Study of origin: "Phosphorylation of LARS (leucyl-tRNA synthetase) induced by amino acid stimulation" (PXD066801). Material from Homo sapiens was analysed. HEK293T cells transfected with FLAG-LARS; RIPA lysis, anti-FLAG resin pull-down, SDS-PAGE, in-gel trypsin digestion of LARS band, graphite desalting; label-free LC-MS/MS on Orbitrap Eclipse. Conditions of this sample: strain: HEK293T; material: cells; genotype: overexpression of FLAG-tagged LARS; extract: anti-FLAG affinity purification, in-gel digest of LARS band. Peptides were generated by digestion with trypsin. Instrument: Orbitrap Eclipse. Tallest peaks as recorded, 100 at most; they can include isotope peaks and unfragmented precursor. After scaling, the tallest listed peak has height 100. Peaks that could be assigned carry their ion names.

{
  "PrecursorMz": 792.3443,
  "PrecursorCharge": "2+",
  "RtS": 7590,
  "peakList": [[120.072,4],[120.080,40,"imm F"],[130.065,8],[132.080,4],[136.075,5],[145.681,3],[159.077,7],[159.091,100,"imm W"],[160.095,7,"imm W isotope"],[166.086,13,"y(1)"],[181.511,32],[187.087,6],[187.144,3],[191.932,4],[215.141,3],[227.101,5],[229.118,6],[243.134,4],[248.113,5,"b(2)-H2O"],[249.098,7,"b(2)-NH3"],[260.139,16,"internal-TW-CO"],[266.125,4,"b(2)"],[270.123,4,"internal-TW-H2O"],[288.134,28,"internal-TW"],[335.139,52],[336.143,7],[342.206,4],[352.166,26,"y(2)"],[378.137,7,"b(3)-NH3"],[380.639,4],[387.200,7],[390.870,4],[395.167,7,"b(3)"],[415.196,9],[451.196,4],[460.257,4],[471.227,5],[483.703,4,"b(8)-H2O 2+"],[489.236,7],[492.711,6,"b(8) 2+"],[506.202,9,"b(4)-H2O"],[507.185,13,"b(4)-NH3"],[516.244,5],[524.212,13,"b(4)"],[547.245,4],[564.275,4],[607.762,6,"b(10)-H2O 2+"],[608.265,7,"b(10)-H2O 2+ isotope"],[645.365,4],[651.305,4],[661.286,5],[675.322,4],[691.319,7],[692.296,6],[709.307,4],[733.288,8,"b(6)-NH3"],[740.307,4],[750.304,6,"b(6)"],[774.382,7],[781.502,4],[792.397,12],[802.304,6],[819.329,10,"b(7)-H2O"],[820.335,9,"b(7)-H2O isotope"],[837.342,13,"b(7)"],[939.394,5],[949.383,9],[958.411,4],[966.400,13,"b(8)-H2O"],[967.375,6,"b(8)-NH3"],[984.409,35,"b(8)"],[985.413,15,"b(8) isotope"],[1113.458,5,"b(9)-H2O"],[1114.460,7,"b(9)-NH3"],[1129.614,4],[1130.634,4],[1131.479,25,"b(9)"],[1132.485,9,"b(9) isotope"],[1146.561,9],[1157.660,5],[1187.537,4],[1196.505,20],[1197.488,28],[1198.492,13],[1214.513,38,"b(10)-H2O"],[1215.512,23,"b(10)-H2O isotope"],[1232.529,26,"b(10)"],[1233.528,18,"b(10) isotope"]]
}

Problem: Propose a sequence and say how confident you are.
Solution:
* QHEEPESFFTWF [almost certain, 99%]

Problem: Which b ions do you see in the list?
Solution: b2, b3, b4, b6, b7, b8, b9 and b10.

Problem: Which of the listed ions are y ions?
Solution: y1 and y2.